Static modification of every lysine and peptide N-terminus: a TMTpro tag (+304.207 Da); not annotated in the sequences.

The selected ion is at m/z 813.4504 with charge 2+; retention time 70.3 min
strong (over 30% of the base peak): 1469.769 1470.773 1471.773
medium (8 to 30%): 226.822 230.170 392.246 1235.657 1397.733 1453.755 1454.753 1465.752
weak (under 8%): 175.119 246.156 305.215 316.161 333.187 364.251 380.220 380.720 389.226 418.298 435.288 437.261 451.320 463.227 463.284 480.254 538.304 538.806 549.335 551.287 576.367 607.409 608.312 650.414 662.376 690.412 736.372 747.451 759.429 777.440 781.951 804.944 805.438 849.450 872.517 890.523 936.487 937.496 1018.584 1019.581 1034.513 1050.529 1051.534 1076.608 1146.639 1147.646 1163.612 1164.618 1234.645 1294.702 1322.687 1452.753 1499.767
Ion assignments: 175.119 -> y1 +R, 246.156 -> y2 +A, 333.187 -> y3 +S, 480.254 -> y4 +F, 551.287 -> y5 +A, 608.312 -> y6 +G, 736.372 -> y7 +Q, 849.450 -> y8 +L, 936.487 -> y9 +S, 1050.529 -> y10 +N, 1163.612 -> y11 +L, 1234.645 -> y12 +A, 392.246 -> b1 +S, 463.284 -> b2 +A, 576.367 -> b3 +L, 690.412 -> b4 +N, 777.440 -> b5 +S, 890.523 -> b6 +L, 1018.584 -> b7 +Q, 1146.639 -> b9 +GA, 316.161 -> y3-NH3, 463.227 -> y4-NH3, 759.429 -> b5-H2O, 872.517 -> b6-H2O, 364.251 -> a1, 435.288 -> a2, 305.215 -> cleaved tag, 1019.581 -> b7 isotope, 1147.646 -> b9 isotope
Likeliest peptide: SALNSLQGAFSAR (99%)
Theoretical neutral mass: 1624.8858 Da; Share of listed intensity explained: 20%; Bonds covered: 12 of 12; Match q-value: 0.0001; Observed mass: 1624.886 Da; Order not shown by the fragments: none

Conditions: Enzyme: trypsin. MS/MS acquired on Orbitrap Fusion Lumos.